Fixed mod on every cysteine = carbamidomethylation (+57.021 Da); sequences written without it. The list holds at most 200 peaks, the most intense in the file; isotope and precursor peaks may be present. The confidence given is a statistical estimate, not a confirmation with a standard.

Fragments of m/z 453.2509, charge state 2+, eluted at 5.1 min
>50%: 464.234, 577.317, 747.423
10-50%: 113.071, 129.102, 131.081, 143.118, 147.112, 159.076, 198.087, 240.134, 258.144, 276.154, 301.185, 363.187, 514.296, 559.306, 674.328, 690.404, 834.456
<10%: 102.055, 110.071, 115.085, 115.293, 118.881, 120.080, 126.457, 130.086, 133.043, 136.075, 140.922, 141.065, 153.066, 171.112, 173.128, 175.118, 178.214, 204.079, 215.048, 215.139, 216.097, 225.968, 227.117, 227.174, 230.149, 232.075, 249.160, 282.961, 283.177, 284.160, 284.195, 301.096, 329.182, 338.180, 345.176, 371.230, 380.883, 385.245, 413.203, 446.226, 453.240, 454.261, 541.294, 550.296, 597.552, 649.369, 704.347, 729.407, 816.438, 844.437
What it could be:
#1 ASGILTSEK, 0.99
Modified residues: none
Theoretical neutral mass: 904.4866 Da
Precursor error: +0.8 ppm
Matched intensity: 74%
Bonds covered: 8 of 8
Peak labels: 577.317 (y5) | 747.423 (y7) | 464.234 (y4) | 131.081 (a2) | 363.187 (y3) | 834.456 (y8) | 198.087 (b3-H2O) | 159.076 (b2) | 143.118 (internal GI-CO) | 301.185 (a4) | 258.144 (y2-H2O) | 147.112 (y1) | 129.102 (y1-H2O) | 690.404 (y6) | 276.154 (y2) | 559.306 (y5-H2O) | 141.065 (b2-H2O) | 215.139 (internal LT) | 816.438 (y8-H2O) | 171.112 (internal GI) | 130.086 (y1-NH3) | 284.195 (internal GIL) | 345.176 (y3-H2O) | 446.226 (y4-H2O) | 729.407 (y7-H2O) | 216.097 (b3) | 329.182 (b4) | 385.245 (internal GILT) | 371.230 (internal SGIL) | 227.174 (internal IL) | 102.055 (imm E)

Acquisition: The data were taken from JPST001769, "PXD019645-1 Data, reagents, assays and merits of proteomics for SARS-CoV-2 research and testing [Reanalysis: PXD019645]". Proteins were cut into peptides with trypsin. These spectra were measured on Orbitrap Fusion Lumos.